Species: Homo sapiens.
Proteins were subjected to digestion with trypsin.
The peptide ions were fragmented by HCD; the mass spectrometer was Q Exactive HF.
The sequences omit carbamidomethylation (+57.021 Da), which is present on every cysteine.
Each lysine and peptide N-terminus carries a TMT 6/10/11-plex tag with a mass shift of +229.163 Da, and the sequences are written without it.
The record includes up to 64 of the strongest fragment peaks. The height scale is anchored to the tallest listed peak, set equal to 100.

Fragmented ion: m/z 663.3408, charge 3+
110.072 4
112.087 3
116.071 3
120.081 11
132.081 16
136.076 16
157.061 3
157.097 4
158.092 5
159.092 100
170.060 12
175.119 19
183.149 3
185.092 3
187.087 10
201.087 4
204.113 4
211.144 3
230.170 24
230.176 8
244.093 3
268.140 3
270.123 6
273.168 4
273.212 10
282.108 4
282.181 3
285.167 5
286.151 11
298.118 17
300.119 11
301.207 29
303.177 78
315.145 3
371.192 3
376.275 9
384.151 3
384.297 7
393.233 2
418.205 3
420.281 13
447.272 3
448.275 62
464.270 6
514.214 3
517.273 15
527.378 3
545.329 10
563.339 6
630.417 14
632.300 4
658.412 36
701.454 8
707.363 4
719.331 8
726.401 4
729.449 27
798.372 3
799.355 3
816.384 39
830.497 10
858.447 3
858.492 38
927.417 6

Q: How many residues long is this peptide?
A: The peptide has 15 residues.

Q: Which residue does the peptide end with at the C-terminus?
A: The residue is arginine (R).

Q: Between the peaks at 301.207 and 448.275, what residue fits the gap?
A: That is a gap of 147.068, so it matches phenylalanine (F) (residue mass 147.068).

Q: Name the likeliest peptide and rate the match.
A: {"AFPLAEWQPSDVDQR": 0.99}

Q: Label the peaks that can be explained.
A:
159.092  immonium W
303.177  y2
448.275  b2
816.384  y7
858.492  b6
658.412  b4
301.207  b1
729.449  b5
230.170  intact tag
175.119  y1
517.273  y4
630.417  a4
420.281  a2
120.081  immonium F
286.151  y2-NH3
300.119  int PSD
830.497  a6
273.212  a1
545.329  b3
701.454  a5
719.331  y6
927.417  y8-NH3
158.092  y1-NH3
285.167  y2-H2O
632.300  y5
157.097  int PS-CO
282.108  int PSD-H2O
201.087  int AE
185.092  int PS
112.087  immonium R-NH3
315.145  int WQ
514.214  int PSDVD
211.144  int PL
282.181  int PLA
244.093  int DQ
183.149  int PL-CO
798.372  y7-H2O
418.205  y3
799.355  y7-NH3

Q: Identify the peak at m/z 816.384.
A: m/z 816.384: y7, the last 7 residues (PSDVDQR), charge 1+.

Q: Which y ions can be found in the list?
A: y1, y2, y3, y4, y5, y6 and y7.

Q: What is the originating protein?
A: Methyltransferase-like 26 (METTL26, Q96S19), residues 48 to 62.